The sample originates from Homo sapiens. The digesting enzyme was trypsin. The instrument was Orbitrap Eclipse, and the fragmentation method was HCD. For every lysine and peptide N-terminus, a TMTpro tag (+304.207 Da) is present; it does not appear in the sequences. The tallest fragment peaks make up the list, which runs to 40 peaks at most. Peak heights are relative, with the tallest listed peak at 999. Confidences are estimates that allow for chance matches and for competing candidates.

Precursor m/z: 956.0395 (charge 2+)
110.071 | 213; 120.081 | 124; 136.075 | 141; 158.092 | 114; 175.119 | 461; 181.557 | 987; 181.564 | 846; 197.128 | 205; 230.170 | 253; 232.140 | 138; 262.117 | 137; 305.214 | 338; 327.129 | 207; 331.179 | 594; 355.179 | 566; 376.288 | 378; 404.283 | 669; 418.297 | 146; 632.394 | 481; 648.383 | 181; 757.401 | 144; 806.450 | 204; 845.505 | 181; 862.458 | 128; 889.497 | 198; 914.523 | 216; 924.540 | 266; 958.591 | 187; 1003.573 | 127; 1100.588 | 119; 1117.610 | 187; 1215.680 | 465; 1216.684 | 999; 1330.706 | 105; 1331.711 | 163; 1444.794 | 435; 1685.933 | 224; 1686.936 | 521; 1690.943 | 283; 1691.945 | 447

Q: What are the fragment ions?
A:
m/z 175.119: y1
m/z 648.383: y5
m/z 806.450: y7
m/z 404.283: b1
m/z 632.394: b3
m/z 845.505: b5
m/z 958.591: b6
m/z 158.092: y1-NH3
m/z 1215.680: y11-CH4SO
m/z 1330.706: y12-CH4SO
m/z 376.288: a1
m/z 120.081: imm F
m/z 305.214: cleaved tag
m/z 1331.711: y12-CH4SO iso1

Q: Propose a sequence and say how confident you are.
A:
- VLDVNLM(+15.99)GTFNVIR (0.99)

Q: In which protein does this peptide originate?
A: 3-hydroxyacyl-CoA dehydrogenase type-2 (HSD17B10, Q99714), residues 117 to 130.